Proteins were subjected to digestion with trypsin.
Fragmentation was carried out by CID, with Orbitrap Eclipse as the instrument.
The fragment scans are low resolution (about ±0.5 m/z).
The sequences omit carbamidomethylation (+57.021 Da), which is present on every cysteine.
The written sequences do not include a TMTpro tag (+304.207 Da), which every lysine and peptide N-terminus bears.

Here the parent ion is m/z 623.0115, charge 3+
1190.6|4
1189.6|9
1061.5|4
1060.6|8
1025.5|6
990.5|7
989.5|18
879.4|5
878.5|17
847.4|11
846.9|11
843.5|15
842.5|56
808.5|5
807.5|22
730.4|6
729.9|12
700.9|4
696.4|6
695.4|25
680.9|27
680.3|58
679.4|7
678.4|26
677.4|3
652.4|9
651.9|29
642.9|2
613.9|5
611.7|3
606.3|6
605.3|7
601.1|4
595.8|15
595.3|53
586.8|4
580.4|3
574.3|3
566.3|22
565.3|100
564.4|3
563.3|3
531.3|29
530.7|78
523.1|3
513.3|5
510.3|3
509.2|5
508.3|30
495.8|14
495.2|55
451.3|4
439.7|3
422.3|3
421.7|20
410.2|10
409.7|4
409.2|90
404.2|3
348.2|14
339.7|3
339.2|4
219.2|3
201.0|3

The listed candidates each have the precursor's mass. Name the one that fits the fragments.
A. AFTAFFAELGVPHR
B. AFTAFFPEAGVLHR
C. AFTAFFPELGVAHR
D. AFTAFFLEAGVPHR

It's A: AFTAFFAELGVPHR. Matched fragment ions of the b and y series: 19 for A, 11 for B, 11 for C and 13 for D.

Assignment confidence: 0.99
Interpreted peaks:
339.7  y6^2
348.2  a1 or b4^2
404.2  y7^2
409.2  y3
421.7  b5^2
439.7  y8^2
495.2  a2
508.3  y4
509.2  y4 13C
513.3  y9^2
530.7  b7^2
565.3  y5
566.3  y5 13C
595.3  b8^2
642.9  b9-H2O^2
651.9  b9^2
677.4  b4-H2O
678.4  y6
679.4  y6 13C
680.3  b10^2
695.4  b4
696.4  b4 13C
729.9  b11^2
807.5  y7
808.5  y7 13C
842.5  b5
843.5  b5 13C
847.4  b13^2
878.5  y8
879.4  y8 13C
989.5  b6
990.5  b6 13C
1025.5  y9
1060.6  b7
1061.5  b7 13C
1189.6  b8
1190.6  b8 13C